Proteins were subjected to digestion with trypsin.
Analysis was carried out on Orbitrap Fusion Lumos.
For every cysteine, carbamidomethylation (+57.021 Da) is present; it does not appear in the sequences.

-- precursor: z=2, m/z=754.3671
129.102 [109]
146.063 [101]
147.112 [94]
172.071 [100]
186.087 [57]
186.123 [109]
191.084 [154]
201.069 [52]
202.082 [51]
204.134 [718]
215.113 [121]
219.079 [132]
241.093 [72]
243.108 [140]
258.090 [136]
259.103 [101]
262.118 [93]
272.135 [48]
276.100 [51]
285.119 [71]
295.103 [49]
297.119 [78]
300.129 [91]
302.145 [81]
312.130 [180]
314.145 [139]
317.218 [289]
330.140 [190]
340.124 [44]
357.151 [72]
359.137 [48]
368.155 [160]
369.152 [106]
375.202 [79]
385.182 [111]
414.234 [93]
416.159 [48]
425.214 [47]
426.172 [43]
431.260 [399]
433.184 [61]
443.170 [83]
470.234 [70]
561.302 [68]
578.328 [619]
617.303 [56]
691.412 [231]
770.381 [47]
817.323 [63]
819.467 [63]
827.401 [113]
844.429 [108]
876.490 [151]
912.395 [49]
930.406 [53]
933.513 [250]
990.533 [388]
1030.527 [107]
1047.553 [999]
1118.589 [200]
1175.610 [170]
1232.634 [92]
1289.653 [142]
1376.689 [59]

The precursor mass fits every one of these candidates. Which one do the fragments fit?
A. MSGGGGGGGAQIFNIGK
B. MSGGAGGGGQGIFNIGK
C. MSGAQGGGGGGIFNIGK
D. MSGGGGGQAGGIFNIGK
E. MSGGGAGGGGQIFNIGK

E, that is, MSGGGAGGGGQIFNIGK. Number of matched b and y ions: 16 for A, 18 for B, 13 for C, 16 for D and 20 for E.

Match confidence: 99%
Explained peaks: y1-H2O at 129.102, y1 at 147.112, int GGG at 172.071, int GQ at 186.087, y2-H2O at 186.123, a2 at 191.084, b2-H2O at 201.069, int SGG at 202.082, y2 at 204.134, b2 at 219.079, int GGQ at 243.108, b3-H2O at 258.090, int SGGG at 259.103, int FN at 262.118, b3 at 276.100, int GGGQ at 300.129, y3 at 317.218, int IFN at 375.202, y4-NH3 at 414.234, y4 at 431.260, b6-H2O at 443.170, y5-NH3 at 561.302, y5 at 578.328, y6 at 691.412, b11 at 817.323, y7 at 819.467, y8 at 876.490, b12-H2O at 912.395, b12 at 930.406, y9 at 933.513, y10 at 990.533, y11-NH3 at 1030.527, y11 at 1047.553, y12 at 1118.589, y13 at 1175.610, y14 at 1232.634, y15 at 1289.653, y16 at 1376.689